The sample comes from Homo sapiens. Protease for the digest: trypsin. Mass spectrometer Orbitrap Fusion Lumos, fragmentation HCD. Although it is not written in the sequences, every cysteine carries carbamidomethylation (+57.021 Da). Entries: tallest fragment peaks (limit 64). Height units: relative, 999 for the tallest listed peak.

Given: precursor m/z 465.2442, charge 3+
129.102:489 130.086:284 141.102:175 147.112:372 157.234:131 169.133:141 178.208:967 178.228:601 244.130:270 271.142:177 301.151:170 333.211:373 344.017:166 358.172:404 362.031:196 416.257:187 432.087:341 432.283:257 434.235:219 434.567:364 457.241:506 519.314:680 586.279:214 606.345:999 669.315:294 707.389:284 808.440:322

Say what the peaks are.
147.112 is y1 | 333.211 is y3 | 432.283 is y4 | 519.314 is y5 | 606.345 is y6 | 707.389 is y7 | 808.440 is y8 | 358.172 is b2 | 457.241 is b3 | 586.279 is b4 | 129.102 is y1-H2O | 130.086 is y1-NH3 | 669.315 is b5-H2O

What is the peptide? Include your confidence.
K[+114.0429]DVETTSSVSVK
Confidence: firm

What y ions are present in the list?
y1, y3, y4, y5, y6, y7 and y8.

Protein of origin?
BRCA1-A complex subunit RAP80 (UIMC1, Q96RL1), residues 20 to 31.

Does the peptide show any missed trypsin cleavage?
No site was missed.